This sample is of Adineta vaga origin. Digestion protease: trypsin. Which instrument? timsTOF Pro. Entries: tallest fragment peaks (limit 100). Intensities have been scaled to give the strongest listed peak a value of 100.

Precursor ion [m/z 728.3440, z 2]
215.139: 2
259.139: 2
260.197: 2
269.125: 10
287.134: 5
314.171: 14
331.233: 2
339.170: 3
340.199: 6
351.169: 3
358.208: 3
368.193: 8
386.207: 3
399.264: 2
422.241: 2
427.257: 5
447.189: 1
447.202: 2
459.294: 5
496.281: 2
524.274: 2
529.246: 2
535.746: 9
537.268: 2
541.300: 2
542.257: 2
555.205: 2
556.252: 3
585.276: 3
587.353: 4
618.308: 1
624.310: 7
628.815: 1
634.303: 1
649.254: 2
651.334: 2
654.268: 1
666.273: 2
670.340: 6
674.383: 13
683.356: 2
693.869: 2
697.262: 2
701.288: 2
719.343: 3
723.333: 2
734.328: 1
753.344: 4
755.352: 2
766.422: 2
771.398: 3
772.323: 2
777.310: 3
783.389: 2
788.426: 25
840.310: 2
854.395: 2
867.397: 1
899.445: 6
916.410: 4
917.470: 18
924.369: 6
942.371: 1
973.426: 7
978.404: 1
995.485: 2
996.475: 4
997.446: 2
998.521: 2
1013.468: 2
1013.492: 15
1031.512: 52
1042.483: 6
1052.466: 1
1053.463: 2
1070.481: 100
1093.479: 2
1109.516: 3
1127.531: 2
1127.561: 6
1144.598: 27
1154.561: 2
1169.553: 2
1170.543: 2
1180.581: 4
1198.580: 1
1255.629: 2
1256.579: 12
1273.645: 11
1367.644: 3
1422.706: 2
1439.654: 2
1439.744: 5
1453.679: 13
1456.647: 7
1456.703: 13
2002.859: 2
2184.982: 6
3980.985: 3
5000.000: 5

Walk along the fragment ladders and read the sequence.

The neutral mass is 1454.673 Da for the 2+ precursor at m/z 728.3440.

y series, C-terminal end first, starting from the mass of water plus a proton (19.018):
y(n) 422.241: +403.223 = unidentified residues
y(n) 537.268: +115.027 = D
y(n) 624.310: +87.042 = S
y(n) 753.344: +129.034 = E
y(n) 916.410: +163.066 = Y
y(n) 973.426: +57.016 = G
y(n) 1070.481: +97.055 = P
y(n) 1169.553: +99.072 = V
y(n) 1256.579: +87.026 = S
Mass difference, last y ion to MH+: 199.10 = a gap that may be A + Q (this step gives no order)

b ions: N-terminus first, starting mass one proton (1.007):
b(n) 287.134: +286.127 = unidentified residues
b(n) 386.207: +99.073 = V

These steps get as far as [199.10 Da]SVPGYESD[403.223 Da], leaving the gaps open.

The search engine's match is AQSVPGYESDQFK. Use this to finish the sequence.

199.10 Da is AQ, whose residues add up to 199.096.
403.223 Da is QFK, whose residues add up to 403.222.
The peptide's calculated mass is 1454.668 Da.

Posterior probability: 99%
Assigned peaks:
ion	m/z
y3	422.241
y4	537.268
y5	624.310
y6	753.344
y7	916.410
y8	973.426
y9	1070.481
y9++	535.746
y10	1169.553
y10++	585.276
y11	1256.579
b3	287.134
b4	386.207
y9-H2O	1052.466
y9-NH3	1053.463
b3-H2O	269.125
b4-H2O	368.193
a3	259.139
a4	358.208
prec-H2O++	719.343
int(PGYE)	447.189